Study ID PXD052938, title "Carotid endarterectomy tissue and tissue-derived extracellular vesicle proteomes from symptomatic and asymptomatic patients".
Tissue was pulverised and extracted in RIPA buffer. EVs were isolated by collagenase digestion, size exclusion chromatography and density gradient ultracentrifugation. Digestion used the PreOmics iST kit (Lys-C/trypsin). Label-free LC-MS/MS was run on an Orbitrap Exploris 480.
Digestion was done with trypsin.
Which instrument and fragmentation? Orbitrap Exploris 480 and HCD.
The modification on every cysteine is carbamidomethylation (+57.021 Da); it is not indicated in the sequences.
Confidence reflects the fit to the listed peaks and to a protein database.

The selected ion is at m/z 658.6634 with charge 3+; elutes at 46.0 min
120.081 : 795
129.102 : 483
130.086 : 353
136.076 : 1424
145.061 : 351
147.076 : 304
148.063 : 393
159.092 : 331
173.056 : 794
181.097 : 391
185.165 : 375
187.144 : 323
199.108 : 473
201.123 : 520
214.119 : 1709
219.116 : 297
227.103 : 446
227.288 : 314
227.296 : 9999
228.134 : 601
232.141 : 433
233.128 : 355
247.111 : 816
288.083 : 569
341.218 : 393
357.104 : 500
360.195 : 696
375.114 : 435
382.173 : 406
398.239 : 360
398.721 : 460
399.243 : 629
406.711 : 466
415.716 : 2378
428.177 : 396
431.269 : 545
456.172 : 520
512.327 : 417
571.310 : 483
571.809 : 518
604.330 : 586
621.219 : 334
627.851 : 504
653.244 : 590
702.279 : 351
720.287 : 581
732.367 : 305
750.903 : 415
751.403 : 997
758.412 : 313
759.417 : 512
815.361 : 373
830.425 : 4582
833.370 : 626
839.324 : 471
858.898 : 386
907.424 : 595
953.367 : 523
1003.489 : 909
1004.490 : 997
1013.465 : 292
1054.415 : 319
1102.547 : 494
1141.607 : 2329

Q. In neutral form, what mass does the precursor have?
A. First m/z − 1.00728, then × 3: 1972.968 Da.

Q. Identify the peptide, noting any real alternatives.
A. DGDSVM[Oxidation]VLPTIPEEEAKK [0.99]

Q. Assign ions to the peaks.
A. 604.330 (y5); 830.425 (y7); 415.716 (y7^2); 1141.607 (y10); 571.310 (y10^2); 627.851 (y11^2); 750.903 (y13^2); 173.056 (b2); 288.083 (b3); 375.114 (b4); 621.219 (b6); 720.287 (b7); 833.370 (b8); 129.102 (y1-H2O); 130.086 (y1-NH3); 406.711 (y7-H2O^2); 357.104 (b4-H2O); 456.172 (b5-H2O); 702.279 (b7-H2O); 815.361 (b8-H2O); 1013.465 (b10-H2O); 145.061 (a2); 360.195 (int(M[Oxidation]VL)); 571.809 (y10^2+i)